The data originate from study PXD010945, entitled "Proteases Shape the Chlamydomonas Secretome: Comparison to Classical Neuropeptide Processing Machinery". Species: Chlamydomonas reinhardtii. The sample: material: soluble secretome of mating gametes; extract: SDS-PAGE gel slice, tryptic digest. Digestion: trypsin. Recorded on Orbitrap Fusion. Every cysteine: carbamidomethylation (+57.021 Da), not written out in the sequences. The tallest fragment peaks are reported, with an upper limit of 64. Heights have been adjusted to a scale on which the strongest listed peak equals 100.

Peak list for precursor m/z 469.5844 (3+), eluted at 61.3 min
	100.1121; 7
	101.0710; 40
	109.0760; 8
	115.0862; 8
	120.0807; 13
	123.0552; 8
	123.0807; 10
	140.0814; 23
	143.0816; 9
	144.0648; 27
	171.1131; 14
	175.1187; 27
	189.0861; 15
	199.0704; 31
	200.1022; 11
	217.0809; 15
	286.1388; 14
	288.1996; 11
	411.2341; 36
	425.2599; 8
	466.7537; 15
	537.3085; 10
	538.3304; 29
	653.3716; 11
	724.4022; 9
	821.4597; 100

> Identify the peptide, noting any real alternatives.
DTVAAQPADLHIR (prob. 0.99)

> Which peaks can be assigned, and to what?
101.0710 imm. Q, 115.0862 int. AA-CO, 143.0816 int. AA, 171.1131 int. VA, 175.1187 y1, 189.0861 a2, 199.0704 b2-H2O, 200.1022 int. AQ, 217.0809 b2, 288.1996 y2, 411.2341 y7^2, 425.2599 y3, 466.7537 y8-NH3^2, 653.3716 y5, 724.4022 y6, 821.4597 y7

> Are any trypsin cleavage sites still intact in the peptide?
Count: 0.

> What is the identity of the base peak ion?
m/z 821.4597 is assigned as y7, that is, the last 7 residues (PADLHIR), charge 1+.

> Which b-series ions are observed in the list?
b2.